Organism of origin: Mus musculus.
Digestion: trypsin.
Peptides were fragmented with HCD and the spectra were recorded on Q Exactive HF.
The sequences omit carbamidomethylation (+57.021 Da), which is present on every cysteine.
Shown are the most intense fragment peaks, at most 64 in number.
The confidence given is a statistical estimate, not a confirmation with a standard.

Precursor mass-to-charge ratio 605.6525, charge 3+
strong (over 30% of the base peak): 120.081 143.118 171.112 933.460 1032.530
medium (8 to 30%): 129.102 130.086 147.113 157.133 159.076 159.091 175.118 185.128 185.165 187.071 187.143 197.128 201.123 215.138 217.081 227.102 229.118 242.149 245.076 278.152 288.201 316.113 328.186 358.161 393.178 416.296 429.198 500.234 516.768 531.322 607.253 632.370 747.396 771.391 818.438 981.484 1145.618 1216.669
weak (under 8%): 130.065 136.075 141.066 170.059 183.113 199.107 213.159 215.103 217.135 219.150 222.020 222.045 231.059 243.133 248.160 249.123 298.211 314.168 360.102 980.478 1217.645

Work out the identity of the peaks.
175.12,y1
288.20,y2
416.30,y3
531.32,y4
632.37,y5
747.40,y6
818.44,y7
933.46,y8
1032.53,y9
516.77,y9^2
1145.62,y10
171.11,b2
242.15,b3
143.12,a2
157.13,internal-LA-28
159.08,internal-AD-28
185.13,internal-LA
185.17,internal-LV-28
187.07,internal-AD
213.16,internal-LV
215.10,internal-VD
215.14,internal-EL-28
217.08,internal-DT
243.13,internal-EL
245.08,internal-DE
298.21,internal-LAL
314.17,internal-ELA
316.11,internal-ADE
328.19,internal-LVD
358.16,internal-DEL
429.20,internal-LADE

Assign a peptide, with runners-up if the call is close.
* GLADELALVDADTN[Deamidated]KLR (very strong)